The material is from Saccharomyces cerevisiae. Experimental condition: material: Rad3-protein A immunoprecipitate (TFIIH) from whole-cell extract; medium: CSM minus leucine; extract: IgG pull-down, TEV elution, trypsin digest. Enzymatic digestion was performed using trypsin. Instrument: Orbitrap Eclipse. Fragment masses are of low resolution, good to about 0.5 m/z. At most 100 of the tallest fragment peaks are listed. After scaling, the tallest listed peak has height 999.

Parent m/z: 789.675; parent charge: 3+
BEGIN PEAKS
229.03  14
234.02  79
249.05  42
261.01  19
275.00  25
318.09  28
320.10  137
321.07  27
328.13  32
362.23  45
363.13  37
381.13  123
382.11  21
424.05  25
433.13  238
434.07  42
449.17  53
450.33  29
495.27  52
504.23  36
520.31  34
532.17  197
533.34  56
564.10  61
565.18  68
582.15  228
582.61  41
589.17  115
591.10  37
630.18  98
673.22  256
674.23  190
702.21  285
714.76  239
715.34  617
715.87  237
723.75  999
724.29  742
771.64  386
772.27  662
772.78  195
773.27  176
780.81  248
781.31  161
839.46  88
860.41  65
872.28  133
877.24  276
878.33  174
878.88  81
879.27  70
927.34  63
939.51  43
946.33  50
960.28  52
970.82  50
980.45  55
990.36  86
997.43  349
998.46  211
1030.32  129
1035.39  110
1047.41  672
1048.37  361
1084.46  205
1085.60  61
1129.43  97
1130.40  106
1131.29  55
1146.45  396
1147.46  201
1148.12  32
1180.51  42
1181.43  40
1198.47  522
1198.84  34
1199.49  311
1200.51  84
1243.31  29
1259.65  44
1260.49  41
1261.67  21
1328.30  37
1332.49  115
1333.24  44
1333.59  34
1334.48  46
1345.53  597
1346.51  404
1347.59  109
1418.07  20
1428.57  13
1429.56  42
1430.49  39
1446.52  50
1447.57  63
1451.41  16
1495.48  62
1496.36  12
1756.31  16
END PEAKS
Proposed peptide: GEGSLSGLAGGEDMAYMEYSTNK (90%)
Modified residues: none
Elemental formula: C98H151N25O39S2
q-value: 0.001
Neutral mass: 2366.003 Da
Annotated peaks: 724.29: y6-NH3 | 772.27: b9 | 1146.45: y22-H2O++ | 997.43: b12-H2O | 998.46: b12-H2O M+1 | 872.28: y7 | 1332.49: b15 | 1035.39: y8 | 1130.40: b13 | 1495.48: b16 | 1131.29: b13 M+1 | 449.17: y4 | 362.23: y3 | 261.01: y2 | 1496.36: b16 M+1